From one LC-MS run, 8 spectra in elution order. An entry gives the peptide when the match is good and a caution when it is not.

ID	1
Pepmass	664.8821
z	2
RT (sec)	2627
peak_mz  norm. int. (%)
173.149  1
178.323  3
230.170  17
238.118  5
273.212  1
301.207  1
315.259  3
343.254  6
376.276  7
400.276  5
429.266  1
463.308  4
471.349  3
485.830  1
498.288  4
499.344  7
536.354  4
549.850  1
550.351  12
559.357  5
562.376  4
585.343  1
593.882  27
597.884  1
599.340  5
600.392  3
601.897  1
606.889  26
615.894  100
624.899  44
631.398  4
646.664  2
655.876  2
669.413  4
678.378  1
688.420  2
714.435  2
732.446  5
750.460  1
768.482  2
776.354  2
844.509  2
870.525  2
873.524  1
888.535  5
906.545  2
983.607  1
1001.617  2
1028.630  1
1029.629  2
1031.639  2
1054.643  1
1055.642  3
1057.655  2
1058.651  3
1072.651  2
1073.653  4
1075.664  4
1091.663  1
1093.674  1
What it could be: {"[TMT6plex]-LGVTS[Phospho]VSK[TMT6plex]": 0.99}
Mods: a TMT 6/10/11-plex tag on the N-terminus, phosphorylation on S5 and a TMT 6/10/11-plex tag on K8; Precursor mass error: -1.6 ppm; Share of listed intensity explained: 49%; From protein: Titin (Ttn, A2ASS6); Protein's organism: Mus musculus
Identified fragments: 230.17: whole tag; 315.26: a1; 343.25: b1; 376.28: y1; 400.28: b2; 463.31: y2; 471.35: a3; 499.34: b3; 562.38: y3; 600.39: b4; 615.89: precursor-H3PO4(2+); 631.40: y4-H3PO4; 655.88: precursor-H2O(2+); 669.41: b5-H3PO4; 732.45: y5-H3PO4; 768.48: b6-H3PO4; 888.54: y7-H3PO4

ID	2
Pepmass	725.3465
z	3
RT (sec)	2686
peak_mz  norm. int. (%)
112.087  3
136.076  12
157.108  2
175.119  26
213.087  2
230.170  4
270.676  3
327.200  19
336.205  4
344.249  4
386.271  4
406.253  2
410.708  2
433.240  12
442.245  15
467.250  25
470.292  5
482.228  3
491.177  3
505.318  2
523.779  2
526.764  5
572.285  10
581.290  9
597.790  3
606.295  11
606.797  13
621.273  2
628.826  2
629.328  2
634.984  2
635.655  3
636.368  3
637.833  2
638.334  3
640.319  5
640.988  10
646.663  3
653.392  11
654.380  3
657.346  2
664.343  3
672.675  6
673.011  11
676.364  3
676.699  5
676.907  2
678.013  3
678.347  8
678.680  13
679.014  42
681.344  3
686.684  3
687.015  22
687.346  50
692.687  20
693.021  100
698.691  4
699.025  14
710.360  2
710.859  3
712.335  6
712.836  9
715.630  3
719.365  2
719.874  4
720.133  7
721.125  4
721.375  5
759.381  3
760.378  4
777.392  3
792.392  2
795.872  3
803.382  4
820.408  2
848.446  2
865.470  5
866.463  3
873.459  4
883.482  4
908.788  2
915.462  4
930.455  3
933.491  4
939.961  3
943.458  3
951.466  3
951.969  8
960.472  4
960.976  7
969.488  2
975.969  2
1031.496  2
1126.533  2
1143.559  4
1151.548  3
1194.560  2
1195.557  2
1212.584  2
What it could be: {"[TMT6plex]-RTPS[Phospho]PDYDLYYYRR": 0.95, "[TMT6plex]-RT[Phospho]PSPDYDLYYYRR": 0.05}
Mods: a TMT 6/10/11-plex tag on the N-terminus and phosphorylation on S4; Precursor mass error: -0.9 ppm; Share of listed intensity explained: 35%; From protein: Titin (Ttn, A2ASS6); Protein's organism: Mus musculus
Identified fragments (first sequence): 112.09: imm(R-NH3); 136.08: imm(Y); 157.11: y1-H2O; 175.12: y1; 230.17: whole tag; 327.20: b4-H3PO4(2+); 386.27: b1; 410.71: y5(2+); 433.24: b6-H3PO4(2+); 467.25: y6(2+); 470.29: b2-NH3; 482.23: b6(2+); 491.18: int PDYD; 572.29: b8-H3PO4(2+); 606.30: y8(2+); 606.80: y8(2+) iso1; 621.27: b8(2+); 628.83: b9-H3PO4(2+); 629.33: b9-H3PO4(2+) iso1; 640.32: y4-NH3; 653.39: b4-H3PO4; 657.35: y4; 692.69: precursor-H3PO4(3+); 710.36: b10-H3PO4(2+); 710.86: b10-H3PO4(2+) iso1; 712.34: y10(2+); 712.84: y10(2+) iso1; 803.38: y5-NH3; 820.41: y5; 865.47: b6-H3PO4; 933.49: y6; 951.47: b13-H3PO4(2+); 1031.50: y7-NH3; 1143.56: b8-H3PO4; 1194.56: y8-NH3; 1195.56: y8-NH3 iso1

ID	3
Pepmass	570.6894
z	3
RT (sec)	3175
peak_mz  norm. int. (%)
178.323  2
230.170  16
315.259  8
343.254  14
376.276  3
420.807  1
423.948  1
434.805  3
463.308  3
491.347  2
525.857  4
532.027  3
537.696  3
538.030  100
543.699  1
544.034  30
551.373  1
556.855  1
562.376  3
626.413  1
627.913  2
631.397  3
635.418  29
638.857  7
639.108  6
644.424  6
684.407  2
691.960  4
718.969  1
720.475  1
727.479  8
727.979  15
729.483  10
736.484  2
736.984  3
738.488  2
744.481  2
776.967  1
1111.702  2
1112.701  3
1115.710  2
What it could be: {"[TMT6plex]-LPAK[TMT6plex]LS[Phospho]VSK[TMT6plex]": 0.99}
Mods: a TMT 6/10/11-plex tag on the N-terminus, a TMT 6/10/11-plex tag on K4, phosphorylation on S6 and a TMT 6/10/11-plex tag on K9; Precursor mass error: +0.2 ppm; Share of listed intensity explained: 61%; From protein: Caveolae-associated protein 1 (Cavin1, O54724); Protein's organism: Mus musculus
Identified fragments: 230.17: whole tag; 315.26: a1; 343.25: b1; 376.28: y1; 434.81: b4(2+); 463.31: y2; 491.35: b5(2+); 525.86: b6-H3PO4(2+); 538.03: precursor-H3PO4(3+); 551.37: y6-H3PO4(2+); 562.38: y3; 631.40: y4-H3PO4; 635.42: y8-H3PO4(2+); 684.41: y8(2+); 744.48: y5-H3PO4

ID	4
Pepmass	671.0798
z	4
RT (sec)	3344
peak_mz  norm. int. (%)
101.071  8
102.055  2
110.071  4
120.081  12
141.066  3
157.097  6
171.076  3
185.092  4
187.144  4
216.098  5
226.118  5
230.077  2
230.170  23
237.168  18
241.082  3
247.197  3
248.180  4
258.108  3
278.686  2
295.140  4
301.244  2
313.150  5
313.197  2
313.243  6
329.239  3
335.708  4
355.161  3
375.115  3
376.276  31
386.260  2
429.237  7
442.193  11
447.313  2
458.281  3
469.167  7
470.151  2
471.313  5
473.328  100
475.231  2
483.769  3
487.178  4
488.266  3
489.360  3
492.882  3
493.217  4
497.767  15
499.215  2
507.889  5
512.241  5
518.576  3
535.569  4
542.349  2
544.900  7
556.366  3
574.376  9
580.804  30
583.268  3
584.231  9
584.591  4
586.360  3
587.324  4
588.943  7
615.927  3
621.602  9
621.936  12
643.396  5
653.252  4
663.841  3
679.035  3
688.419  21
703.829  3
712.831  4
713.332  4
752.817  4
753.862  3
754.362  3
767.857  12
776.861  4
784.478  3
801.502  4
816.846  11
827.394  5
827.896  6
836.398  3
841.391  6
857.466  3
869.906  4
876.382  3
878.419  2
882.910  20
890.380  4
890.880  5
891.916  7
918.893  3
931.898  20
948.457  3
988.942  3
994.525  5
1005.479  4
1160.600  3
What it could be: {"[TMT6plex]-VEEGGRHPS[Phospho]PC[Methylthio]QFTINTPK[TMT6plex]": 0.99}
Mods: a TMT 6/10/11-plex tag on the N-terminus, phosphorylation on S9, methylthio (MMTS) blocking on C11 and a TMT 6/10/11-plex tag on K19; Precursor mass error: -0.3 ppm; Share of listed intensity explained: 63%; From protein: Histone-lysine N-methyltransferase 2D (Kmt2d, Q6PDK2); Protein's organism: Mus musculus
Identified fragments: 101.07: imm(Q); 102.06: imm(E); 110.07: imm(H); 120.08: imm(F); 216.10: int NT; 230.17: whole tag; 237.17: y2(2+); 278.69: y3-H2O(2+); 295.14: int NTP-H2O; 301.24: a1; 313.15: int NTP; 329.24: b1; 335.71: y4-H2O(2+); 375.12: int PC[Methylthio]Q; 376.28: y1; 429.24: b6(2+); 458.28: b2; 473.33: y2; 497.77: b7(2+); 544.90: b12(3+); 556.37: y3-H2O; 574.38: y3; 580.80: b9-H3PO4(2+); 587.32: b3; 663.84: y9(2+); 688.42: y4; 703.83: b11-H3PO4(2+); 752.82: b11(2+); 767.86: b12-H3PO4(2+); 784.48: y5-NH3; 801.50: y5; 816.85: b12(2+); 841.39: b13-H3PO4(2+); 857.47: b6; 890.38: b13(2+); 890.88: b13(2+) iso1; 891.92: b14-H3PO4(2+); 931.90: b14-H2O(2+); 948.46: b15-H3PO4(2+); 988.94: b15-NH3(2+); 994.53: b7; 1005.48: b16-H3PO4(2+); 1160.60: b9-H3PO4

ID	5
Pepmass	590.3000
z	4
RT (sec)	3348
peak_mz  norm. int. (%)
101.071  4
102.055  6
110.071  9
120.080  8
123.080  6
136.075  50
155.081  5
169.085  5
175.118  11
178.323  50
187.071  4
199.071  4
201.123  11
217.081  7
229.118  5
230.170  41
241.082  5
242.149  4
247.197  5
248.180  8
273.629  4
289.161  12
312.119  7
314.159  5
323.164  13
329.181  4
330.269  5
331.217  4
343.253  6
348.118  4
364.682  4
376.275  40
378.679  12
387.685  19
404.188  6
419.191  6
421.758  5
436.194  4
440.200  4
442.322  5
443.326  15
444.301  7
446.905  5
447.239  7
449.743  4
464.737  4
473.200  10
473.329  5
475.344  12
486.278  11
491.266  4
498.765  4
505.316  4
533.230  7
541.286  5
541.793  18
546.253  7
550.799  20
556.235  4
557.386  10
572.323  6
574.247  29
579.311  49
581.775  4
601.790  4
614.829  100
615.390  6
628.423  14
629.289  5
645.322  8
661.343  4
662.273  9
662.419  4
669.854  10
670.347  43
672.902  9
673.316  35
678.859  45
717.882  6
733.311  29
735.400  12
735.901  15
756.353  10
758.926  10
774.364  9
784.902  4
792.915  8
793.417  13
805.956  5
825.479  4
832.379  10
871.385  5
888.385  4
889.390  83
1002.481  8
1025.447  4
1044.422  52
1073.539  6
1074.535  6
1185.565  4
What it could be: {"[TMT6plex]-Y[Phospho]TVTDLQAGEEYK[TMT6plex]FR": 0.99}
Mods: a TMT 6/10/11-plex tag on the N-terminus, phosphorylation on Y1 and a TMT 6/10/11-plex tag on K13; Precursor mass error: -0.1 ppm; Share of listed intensity explained: 57%; From protein: Titin (Ttn, A2ASS6); Protein's organism: Mus musculus
Identified fragments: 101.07: imm(Q); 102.06: imm(E); 120.08: imm(F); 136.08: imm(Y); 175.12: y1; 187.07: int GE; 199.07: int TD-H2O; 201.12: int TV; 217.08: int TD; 229.12: int DL; 230.17: whole tag; 242.15: int LQ; 421.76: y4(2+); 473.20: b1; 486.28: y5(2+); 541.79: y6-H2O(2+); 546.25: a2; 550.80: y6(2+); 556.24: b2-H2O; 574.25: b2; 579.31: y7(2+); 614.83: y8(2+); 645.32: a3; 662.42: y3-NH3; 669.85: y9-H2O(2+); 670.35: y9-NH3(2+); 673.32: b3; 678.86: y9(2+); 735.40: y10(2+); 735.90: y10(2+) iso1; 756.35: b4-H2O; 774.36: b4; 792.92: y11(2+); 793.42: y11(2+) iso1; 825.48: y4-NH3; 871.39: b5-H2O; 889.39: b5; 1002.48: b6

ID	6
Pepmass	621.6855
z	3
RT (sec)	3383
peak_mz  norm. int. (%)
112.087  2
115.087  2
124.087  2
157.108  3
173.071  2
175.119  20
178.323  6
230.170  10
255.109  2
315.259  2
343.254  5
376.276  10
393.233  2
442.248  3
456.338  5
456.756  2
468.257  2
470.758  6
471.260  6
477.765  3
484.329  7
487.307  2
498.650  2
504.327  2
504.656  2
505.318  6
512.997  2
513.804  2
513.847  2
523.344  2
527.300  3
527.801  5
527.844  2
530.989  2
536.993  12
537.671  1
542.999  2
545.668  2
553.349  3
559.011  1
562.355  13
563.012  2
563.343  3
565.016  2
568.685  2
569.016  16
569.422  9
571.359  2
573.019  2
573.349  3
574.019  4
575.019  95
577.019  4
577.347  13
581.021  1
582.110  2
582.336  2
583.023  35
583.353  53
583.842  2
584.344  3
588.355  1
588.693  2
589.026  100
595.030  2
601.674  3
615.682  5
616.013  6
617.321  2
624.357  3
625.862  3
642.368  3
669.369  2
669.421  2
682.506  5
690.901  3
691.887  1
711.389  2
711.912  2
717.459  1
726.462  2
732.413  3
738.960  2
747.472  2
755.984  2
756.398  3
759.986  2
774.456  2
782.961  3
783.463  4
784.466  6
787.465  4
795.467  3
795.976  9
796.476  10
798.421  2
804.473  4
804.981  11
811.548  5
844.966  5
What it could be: {"[TMT6plex]-LLLLERSS[Phospho]PVRDR": 0.95}
Mods: a TMT 6/10/11-plex tag on the N-terminus and phosphorylation on S8; Precursor mass error: +0.3 ppm; Share of listed intensity explained: 37%; From protein: RNA-binding protein 15 (Rbm15, Q0VBL3); Protein's organism: Mus musculus
Identified fragments: 112.09: imm(R-NH3); 157.11: y1-H2O; 175.12: y1; 230.17: whole tag; 315.26: a1; 343.25: b1; 456.34: b2; 468.26: int PVRD; 477.77: y8-H3PO4(2+); 484.33: b6(2+); 527.30: y4-H2O; 527.84: b7(2+); 562.36: b8-H3PO4(2+); 569.42: b3; 589.03: precursor-H3PO4(3+); 615.68: precursor-H2O(3+); 616.01: precursor-NH3(3+); 624.36: y5-H2O; 642.37: y5; 682.51: b4; 711.39: y6-H3PO4; 711.91: y12-H3PO4(2+); 795.98: b12-H3PO4(2+); 796.48: b12-H3PO4(2+) iso1; 798.42: y7-H3PO4; 811.55: b5; 844.97: b12(2+)

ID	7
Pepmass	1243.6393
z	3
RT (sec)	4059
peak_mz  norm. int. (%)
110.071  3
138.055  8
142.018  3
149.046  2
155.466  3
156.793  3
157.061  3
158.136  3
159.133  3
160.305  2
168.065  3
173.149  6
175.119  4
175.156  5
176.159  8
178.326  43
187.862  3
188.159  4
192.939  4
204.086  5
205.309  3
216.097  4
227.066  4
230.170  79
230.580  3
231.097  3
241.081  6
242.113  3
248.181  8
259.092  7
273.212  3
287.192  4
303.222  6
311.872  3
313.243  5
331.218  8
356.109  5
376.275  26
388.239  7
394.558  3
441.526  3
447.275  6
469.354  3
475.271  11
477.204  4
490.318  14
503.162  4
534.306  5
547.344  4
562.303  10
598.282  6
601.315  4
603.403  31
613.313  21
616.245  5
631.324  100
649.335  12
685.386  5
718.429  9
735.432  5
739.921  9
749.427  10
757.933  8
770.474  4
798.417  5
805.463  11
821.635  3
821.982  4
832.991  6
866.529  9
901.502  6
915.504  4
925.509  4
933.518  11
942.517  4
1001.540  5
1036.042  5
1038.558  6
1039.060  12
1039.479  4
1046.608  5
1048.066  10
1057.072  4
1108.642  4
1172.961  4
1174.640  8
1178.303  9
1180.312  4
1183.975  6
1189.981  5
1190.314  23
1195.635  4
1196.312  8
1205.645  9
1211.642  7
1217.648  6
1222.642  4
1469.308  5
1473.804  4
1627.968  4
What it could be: {"[TMT6plex]-TGSSSPPGGLSK[TMT6plex]PGSQLDSM[Oxidation]LGS[Phospho]LQSDLNK[TMT6plex]": 0.55, "[TMT6plex]-TGSSSPPGGLSK[TMT6plex]PGSQLDS[Phospho]M[Oxidation]LGSLQSDLNK[TMT6plex]": 0.30}
From protein: Paxillin (Pxn, Q8VI36); Protein's organism: Mus musculus
Identified fragments (first sequence): 230.17: whole tag; 242.11: int PGS; 303.22: a1; 331.22: b1; 376.28: y1; 388.24: b2; 447.28: a3; 475.27: b3; 490.32: y2; 534.31: a4; 562.30: b4; 598.28: int PGSQLD; 603.40: y3; 631.32: b5-H2O; 649.34: b5; 718.43: y4; 757.93: b12(2+); 805.46: y5; 915.50: y6-H2O; 933.52: y6; 942.52: b16(2+); 1046.61: y7; 1048.07: b18-NH3(2+)

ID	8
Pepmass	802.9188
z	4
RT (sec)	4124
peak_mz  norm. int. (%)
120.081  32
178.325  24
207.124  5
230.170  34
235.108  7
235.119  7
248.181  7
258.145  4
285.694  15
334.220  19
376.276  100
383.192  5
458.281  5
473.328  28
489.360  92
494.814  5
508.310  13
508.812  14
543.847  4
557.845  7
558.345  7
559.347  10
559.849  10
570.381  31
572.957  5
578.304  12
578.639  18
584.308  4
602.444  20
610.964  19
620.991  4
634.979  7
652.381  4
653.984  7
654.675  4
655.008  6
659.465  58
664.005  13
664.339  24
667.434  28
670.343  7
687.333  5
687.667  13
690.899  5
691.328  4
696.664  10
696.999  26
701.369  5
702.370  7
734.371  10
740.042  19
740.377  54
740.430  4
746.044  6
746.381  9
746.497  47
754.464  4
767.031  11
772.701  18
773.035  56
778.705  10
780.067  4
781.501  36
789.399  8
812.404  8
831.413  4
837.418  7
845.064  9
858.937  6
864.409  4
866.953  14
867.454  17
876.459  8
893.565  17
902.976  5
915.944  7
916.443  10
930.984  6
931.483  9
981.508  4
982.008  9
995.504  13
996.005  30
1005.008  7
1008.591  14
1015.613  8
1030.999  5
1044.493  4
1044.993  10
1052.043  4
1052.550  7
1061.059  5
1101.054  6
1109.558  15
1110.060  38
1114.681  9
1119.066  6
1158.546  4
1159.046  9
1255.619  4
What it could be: {"[TMT6plex]-S[Phospho]AFK[TMT6plex]RSGEGQEDAGELDFSGLLK[TMT6plex]": 0.50, "[TMT6plex]-SAFK[TMT6plex]RS[Phospho]GEGQEDAGELDFSGLLK[TMT6plex]": 0.45}
From protein: Myosin-binding protein C, slow-type (Mybpc1, A0A571BEN1); Protein's organism: Mus musculus
Identified fragments (first sequence): 120.08: imm(F); 230.17: whole tag; 235.11: int FS; 258.15: int SGL; 376.28: y1; 489.36: y2; 559.35: b6-H3PO4(2+); 559.85: b6-H3PO4(2+) iso1; 602.44: y3; 610.96: b12(3+); 652.38: b8-H3PO4(2+); 659.47: y4; 696.66: b15(3+); 701.37: b8(2+); 746.38: y19(3+); 746.50: y5; 772.70: b17(3+); 866.95: b12-H3PO4(2+); 867.45: b12-H3PO4(2+) iso1; 893.57: y6; 915.94: b12(2+); 916.44: b12(2+) iso1; 930.98: b14-H3PO4(2+); 931.48: b14-H3PO4(2+) iso1; 995.50: b15-H3PO4(2+); 1008.59: y7; 1044.49: b15(2+); 1044.99: b15(2+) iso1; 1052.04: b16-H3PO4(2+); 1052.55: b16-H3PO4(2+) iso1; 1109.56: b17-H3PO4(2+); 1110.06: y19-H2O(2+); 1119.07: y19(2+); 1158.55: b17(2+); 1159.05: b17(2+) iso1

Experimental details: Source species: Mus musculus. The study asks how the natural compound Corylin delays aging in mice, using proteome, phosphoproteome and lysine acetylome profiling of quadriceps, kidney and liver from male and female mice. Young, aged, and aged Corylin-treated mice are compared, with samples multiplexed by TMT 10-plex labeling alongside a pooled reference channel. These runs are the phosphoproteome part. Sample conditions: strain: C57BL/6J; material: quadriceps muscle; extract: TiO2 phosphopeptide enrichment (acetyl-lysine flow-through); sex: male; mixed groups: young, aged, aged + Corylin, pooled reference. Enzymatic digestion was performed using trypsin. Tandem mass spectra were obtained on Orbitrap Fusion Lumos.